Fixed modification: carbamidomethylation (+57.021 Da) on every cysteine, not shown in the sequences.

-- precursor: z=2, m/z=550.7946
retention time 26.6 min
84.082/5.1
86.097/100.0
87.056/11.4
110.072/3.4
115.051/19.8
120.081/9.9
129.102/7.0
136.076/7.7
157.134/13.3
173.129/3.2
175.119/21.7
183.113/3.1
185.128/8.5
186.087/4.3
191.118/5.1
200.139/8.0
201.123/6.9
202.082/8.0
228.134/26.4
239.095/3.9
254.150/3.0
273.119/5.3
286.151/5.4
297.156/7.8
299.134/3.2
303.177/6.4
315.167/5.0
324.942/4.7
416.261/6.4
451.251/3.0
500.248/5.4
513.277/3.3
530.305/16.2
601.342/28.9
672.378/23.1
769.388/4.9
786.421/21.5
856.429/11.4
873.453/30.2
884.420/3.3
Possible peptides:
* (carb)-ALSNAANLQR (prob. 99%)
Molecular formula: C44H77N17O16
Mass error: +1.1 ppm
Cleavages seen: 9 of 9
Source protein: Spectrin alpha chain, erythrocytic 1 (SPTA1, P02549)
Position in protein: 259-268
Taxon: Homo sapiens
Measured neutral mass: 1099.575 Da
Order taken from the database: none
Assigned peaks: 175.119 = y1; 303.177 = y2; 416.261 = y3; 530.305 = y4; 601.342 = y5; 672.378 = y6; 786.421 = y7; 873.453 = y8; 115.051 = b1; 228.134 = b2; 315.167 = b3; 500.248 = b5; 286.151 = y2-NH3; 513.277 = y4-NH3; 769.388 = y7-NH3; 856.429 = y8-NH3; 297.156 = b3-H2O; 87.056 = a1; 200.139 = a2; 173.129 = internal-LS-CO; 183.113 = internal-LS-H2O; 186.087 = internal-NA; 201.123 = internal-LS; 202.082 = internal-SN; 273.119 = internal-SNA; 86.097 = L/I immonium

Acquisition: Sample species: Homo sapiens. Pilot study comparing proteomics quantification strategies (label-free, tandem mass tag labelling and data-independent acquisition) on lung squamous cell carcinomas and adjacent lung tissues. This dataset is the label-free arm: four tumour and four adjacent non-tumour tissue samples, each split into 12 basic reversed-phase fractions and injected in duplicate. Experimental condition: material: lung tissue; clinical group: adjacent non-tumor lung; method: label-free LC-MS/MS, Q Exactive, basic reversed-phase fractionation; fraction: bRPLC fraction 10. Proteolytic enzyme: trypsin. Fragmented by HCD.